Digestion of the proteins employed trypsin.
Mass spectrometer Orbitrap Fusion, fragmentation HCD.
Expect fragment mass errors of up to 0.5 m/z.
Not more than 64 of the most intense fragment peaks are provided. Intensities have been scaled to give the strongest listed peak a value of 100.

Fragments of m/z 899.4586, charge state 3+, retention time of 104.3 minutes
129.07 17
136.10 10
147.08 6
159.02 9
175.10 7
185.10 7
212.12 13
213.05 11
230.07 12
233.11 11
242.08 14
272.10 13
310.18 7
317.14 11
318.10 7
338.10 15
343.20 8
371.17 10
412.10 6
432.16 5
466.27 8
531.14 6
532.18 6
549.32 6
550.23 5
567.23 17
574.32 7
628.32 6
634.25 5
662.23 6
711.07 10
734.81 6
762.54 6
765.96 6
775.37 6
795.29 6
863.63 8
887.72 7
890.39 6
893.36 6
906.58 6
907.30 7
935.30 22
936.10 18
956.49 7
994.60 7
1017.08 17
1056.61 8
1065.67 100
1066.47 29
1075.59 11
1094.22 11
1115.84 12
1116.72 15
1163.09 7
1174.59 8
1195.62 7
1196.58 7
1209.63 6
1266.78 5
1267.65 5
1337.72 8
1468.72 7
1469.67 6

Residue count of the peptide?
A total of 23 residues.

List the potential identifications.
[Gln->pyro-Glu]-QLIQTPYGSAWMYVYQRPVDGLK [confident]

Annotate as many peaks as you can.
1065.67 = y18(2+), 935.30 = y16(2+), 129.07 = y1-H2O, 1017.08 = y17(2+), 567.23 = b5, 338.10 = b3, 242.08 = y2-H2O, 1115.84 = y19(2+), 317.14 = y3, 1075.59 = y9, 711.07 = y18(3+), 136.10 = Y immonium, 159.02 = W immonium, 1056.61 = y18-H2O(2+), 1174.59 = y10, 863.63 = y14(2+), 466.27 = b4, 1337.72 = y11, 310.18 = a3, 1468.72 = y12, 531.14 = y5, 734.81 = y12(2+), 1469.67 = y12 iso1, 147.08 = y1, 549.32 = b5-H2O, 628.32 = y6, 432.16 = y4

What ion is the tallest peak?
That peak, m/z 1065.67, is y18(2+): the last 18 residues (PYGSAWMYVYQRPVDGLK), charge 2+.